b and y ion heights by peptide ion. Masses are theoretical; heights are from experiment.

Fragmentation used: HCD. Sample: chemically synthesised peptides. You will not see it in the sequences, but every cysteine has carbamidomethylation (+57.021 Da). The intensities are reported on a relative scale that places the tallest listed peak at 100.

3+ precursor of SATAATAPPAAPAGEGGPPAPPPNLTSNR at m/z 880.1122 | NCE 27
175.119 3 y1+
331.161 2 b4+
402.198 5 b5+
449.741 5 y8++
477.242 2 y4+
498.267 36 y9++
503.246 2 b6+
574.283 6 b7+
630.838 45 y12++
801.421 5 y7+
864.937 20 y18++
898.474 9 y8+
910.463 5 b11+
984.500 5 y21++
995.527 46 y9+
1033.027 100 y22++
1068.545 3 y23++
1163.617 15 y11+
1260.670 7 y12+
1374.712 2 y14+
1378.660 7 b17+

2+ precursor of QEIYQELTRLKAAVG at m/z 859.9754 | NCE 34
175.108 12 y2+
258.108 100 b2+
371.193 51 b3+
445.277 11 y5+
534.256 10 b4+
558.361 4 y6+
714.462 11 y7+
737.407 20 b12++
772.925 16 b13++
815.510 23 y8+
928.594 26 y9+
1057.636 42 y10+
1161.590 6 b9+
1185.695 47 y11+
1274.674 15 b10+
1348.758 68 y12+
1402.769 6 b11+
1461.842 29 y13+

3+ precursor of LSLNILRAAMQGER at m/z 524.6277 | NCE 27
175.119 7 y1+
201.123 21 b2+
310.645 2 y5++
361.183 4 y3+
428.250 2 b4+
459.732 7 y8++
489.242 5 y4+
516.274 27 y9++
572.816 19 y10++
620.282 7 y5+
629.838 61 y11++
686.380 84 y12++
729.896 100 y13++

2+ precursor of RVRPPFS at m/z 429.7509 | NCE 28
106.050 7 y1+
253.118 5 y2+
255.169 4 b4++
256.177 9 b2+
303.695 10 b5++
350.171 25 y3+
377.230 34 b6++
412.278 18 b3+
447.224 100 y4+
603.325 34 y5+
702.393 50 y6+

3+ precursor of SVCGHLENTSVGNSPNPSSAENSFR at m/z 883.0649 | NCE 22
175.119 4 y1+
187.108 2 b2+
322.187 3 y2+
347.138 1 b3+
409.219 5 y3+
497.733 36 y9++
499.722 1 b9++
523.262 6 y4+
541.219 2 b5+
543.238 3 b10++
554.755 3 y10++
592.772 3 b11++
603.281 100 y11++
621.283 5 b12++
646.797 25 y12++
652.305 7 y5+
654.303 4 b6+
678.304 7 b13++
703.818 6 y13++
721.820 69 b14++
723.342 12 y6+
732.329 16 y14++
770.346 2 b15++
781.863 6 y15++
783.345 4 b7+
810.374 12 y7+
825.379 3 y16++
827.368 10 b16++
875.894 2 b17++
875.903 2 y17++
897.388 9 b8+
897.406 9 y8+
919.410 2 b18++
932.925 1 y18++
962.926 1 b19++
994.459 44 y9+
997.446 1 y19++
998.436 7 b9+
998.445 7 b20++
1053.988 1 y20++
1062.966 1 b21++
1085.468 6 b10+
1108.502 6 y10+
1163.504 1 b23++
1184.536 12 b11+
1205.555 45 y11+
1231.043 1 y23++
1241.558 6 b12+
1292.587 5 y12+
1355.601 8 b13+
1406.630 2 y13+
1442.633 22 b14+
1463.651 5 y14+
1653.729 3 b16+